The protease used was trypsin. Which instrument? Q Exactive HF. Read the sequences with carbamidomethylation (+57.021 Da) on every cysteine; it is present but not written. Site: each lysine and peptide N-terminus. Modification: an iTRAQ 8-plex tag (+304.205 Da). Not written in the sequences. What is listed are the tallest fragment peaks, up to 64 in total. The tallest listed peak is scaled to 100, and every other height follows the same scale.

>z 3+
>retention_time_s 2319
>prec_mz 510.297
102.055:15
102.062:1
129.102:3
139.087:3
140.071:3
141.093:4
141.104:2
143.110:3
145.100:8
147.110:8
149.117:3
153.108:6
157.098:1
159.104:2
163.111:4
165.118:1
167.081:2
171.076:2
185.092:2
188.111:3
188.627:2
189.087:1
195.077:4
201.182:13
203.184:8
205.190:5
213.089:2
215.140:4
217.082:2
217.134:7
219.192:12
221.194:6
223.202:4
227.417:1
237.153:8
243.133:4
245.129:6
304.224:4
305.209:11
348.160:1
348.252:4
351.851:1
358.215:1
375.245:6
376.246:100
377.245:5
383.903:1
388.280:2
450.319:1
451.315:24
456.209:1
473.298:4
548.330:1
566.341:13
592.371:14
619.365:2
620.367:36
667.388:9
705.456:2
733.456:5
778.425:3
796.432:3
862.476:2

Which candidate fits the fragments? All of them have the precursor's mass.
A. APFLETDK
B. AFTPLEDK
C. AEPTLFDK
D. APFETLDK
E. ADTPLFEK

Answer: A, APFLETDK. b and y ion matches: 8 for A, 3 for B, 3 for C, 5 for D and 2 for E.

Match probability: 99%
Peak labels:
* 102.055 = imm E
* 189.087 = int TD-CO
* 217.082 = int TD
* 217.134 = int PF-CO
* 243.133 = int LE
* 245.129 = int PF
* 305.209 = cleaved tag
* 348.252 = a1
* 376.246 = b1
* 451.315 = y1
* 473.298 = b2
* 548.330 = y2-H2O
* 566.341 = y2
* 592.371 = a3
* 620.367 = b3
* 667.388 = y3
* 705.456 = a4
* 733.456 = b4
* 778.425 = y4-H2O
* 796.432 = y4